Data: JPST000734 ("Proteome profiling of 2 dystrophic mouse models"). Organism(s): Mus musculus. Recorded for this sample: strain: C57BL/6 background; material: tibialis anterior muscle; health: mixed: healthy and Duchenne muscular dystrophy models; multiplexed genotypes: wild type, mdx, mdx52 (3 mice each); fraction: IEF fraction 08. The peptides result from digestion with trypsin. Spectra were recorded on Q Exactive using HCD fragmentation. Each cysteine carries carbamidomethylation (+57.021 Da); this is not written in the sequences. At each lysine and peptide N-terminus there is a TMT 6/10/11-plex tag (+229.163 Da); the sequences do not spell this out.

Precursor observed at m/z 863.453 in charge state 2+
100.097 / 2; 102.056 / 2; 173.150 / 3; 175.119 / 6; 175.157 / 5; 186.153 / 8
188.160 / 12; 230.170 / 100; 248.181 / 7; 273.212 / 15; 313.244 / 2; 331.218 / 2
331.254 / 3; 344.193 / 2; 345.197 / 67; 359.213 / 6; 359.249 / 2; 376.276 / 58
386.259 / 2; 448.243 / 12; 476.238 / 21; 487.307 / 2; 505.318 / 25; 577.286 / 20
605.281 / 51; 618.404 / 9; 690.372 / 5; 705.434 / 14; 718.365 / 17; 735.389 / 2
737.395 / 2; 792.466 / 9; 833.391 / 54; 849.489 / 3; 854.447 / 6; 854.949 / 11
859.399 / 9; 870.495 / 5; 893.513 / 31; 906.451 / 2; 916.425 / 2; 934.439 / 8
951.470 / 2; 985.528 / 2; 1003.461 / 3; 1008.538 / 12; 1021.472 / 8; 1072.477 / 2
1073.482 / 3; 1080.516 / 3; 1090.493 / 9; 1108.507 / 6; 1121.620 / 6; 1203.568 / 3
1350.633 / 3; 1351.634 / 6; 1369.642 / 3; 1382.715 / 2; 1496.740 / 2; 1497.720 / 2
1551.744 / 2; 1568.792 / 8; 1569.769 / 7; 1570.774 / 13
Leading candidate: DMELDTSSIEK (confident, 99%)
Modified residues: only the fixed ones
Elemental formula: C67[13C]8H126N14[15N]2O27S
Monoisotopic mass: 1724.8908 Da
Intensity explained: 79%
Bonds covered: 10 of 10
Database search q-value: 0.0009
Organism: Mus musculus
Neutral mass: 1724.891 Da
Fragment ions:
100.097 / 2 (none); 102.056 / 2 (Imm-E); 173.150 / 3 (none); 175.119 / 6 (none); 175.157 / 5 (none); 186.153 / 8 (none)
188.160 / 12 (none); 230.170 / 100 (cleaved tag); 248.181 / 7 (none); 273.212 / 15 (none); 313.244 / 2 (none); 331.218 / 2 (none)
331.254 / 3 (none); 344.193 / 2 (none); 345.197 / 67 (b1); 359.213 / 6 (none); 359.249 / 2 (y1-NH3); 376.276 / 58 (y1)
386.259 / 2 (none); 448.243 / 12 (a2); 476.238 / 21 (b2); 487.307 / 2 (y2-H2O); 505.318 / 25 (y2); 577.286 / 20 (a3)
605.281 / 51 (b3); 618.404 / 9 (y3); 690.372 / 5 (a4); 705.434 / 14 (y4); 718.365 / 17 (b4); 735.389 / 2 (none)
737.395 / 2 (none); 792.466 / 9 (y5); 833.391 / 54 (b5); 849.489 / 3 (none); 854.447 / 6 (parent-H2O^2+); 854.949 / 11 (parent-H2O^2+ M+1)
859.399 / 9 (none); 870.495 / 5 (none); 893.513 / 31 (y6); 906.451 / 2 (none); 916.425 / 2 (b6-H2O); 934.439 / 8 (b6)
951.470 / 2 (none); 985.528 / 2 (none); 1003.461 / 3 (b7-H2O); 1008.538 / 12 (y7); 1021.472 / 8 (b7); 1072.477 / 2 (none)
1073.482 / 3 (none); 1080.516 / 3 (none); 1090.493 / 9 (b8-H2O); 1108.507 / 6 (b8); 1121.620 / 6 (y8); 1203.568 / 3 (b9-H2O)
1350.633 / 3 (b10); 1351.634 / 6 (none); 1369.642 / 3 (none); 1382.715 / 2 (none); 1496.740 / 2 (none); 1497.720 / 2 (none)
1551.744 / 2 (none); 1568.792 / 8 (none); 1569.769 / 7 (none); 1570.774 / 13 (none)